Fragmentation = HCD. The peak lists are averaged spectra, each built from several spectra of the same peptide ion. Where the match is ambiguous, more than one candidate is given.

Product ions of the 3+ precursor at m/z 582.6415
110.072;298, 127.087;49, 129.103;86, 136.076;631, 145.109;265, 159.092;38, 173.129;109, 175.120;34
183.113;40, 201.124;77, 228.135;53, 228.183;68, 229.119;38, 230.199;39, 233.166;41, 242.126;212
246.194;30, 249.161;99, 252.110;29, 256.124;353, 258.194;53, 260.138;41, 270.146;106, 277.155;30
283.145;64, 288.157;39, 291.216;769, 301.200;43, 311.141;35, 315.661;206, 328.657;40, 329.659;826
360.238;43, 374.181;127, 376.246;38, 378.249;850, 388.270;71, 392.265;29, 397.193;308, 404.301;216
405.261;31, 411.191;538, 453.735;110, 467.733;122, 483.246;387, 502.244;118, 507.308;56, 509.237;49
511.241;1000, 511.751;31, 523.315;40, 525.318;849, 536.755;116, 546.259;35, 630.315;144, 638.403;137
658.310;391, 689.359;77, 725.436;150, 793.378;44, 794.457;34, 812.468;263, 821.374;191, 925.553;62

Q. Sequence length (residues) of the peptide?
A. The peptide is 12 residues long.

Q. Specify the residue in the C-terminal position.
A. K, that is, lysine.

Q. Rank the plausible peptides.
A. [+144.1021]-DNHFYISSIFSK[+144.1021]
Confidence: near certain

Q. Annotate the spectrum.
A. y1 +K[+144.1021] = 291.22 | y2 +S = 378.25 | y3 +F = 525.32 | y4 +I = 638.40 | y5 +S = 725.44 | y6 +S = 812.47 | y7 +I = 925.55 | b1 +[+144.1021]-D = 260.14 | b2 +N = 374.18 | b3 +H = 511.24 | b3²⁺ = 256.12 | b4 +F = 658.31 | b4²⁺ = 329.66 | b5 +Y = 821.37 | b5²⁺ = 411.19 | b6²⁺ +I = 467.73 | y2-H2O = 360.24 | y3-H2O = 507.31 | y6-H2O = 794.46 | b7-H2O²⁺ = 502.24 | a3 = 483.25 | a4 = 630.32 | a5 = 793.38 | internal IS-CO = 173.13 | internal IS-H2O = 183.11 | internal IS = 201.12 | internal YI-CO = 249.16 | internal NH = 252.11 | internal ISS-H2O = 270.15 | internal YI = 277.16 | internal FY-CO = 283.15 | internal ISS = 288.16 | internal FY = 311.14 | imm(H) = 110.07 | imm(Y) = 136.08 | tag ion = 145.11

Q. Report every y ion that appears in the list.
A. y1, y2, y3, y4, y5, y6 and y7.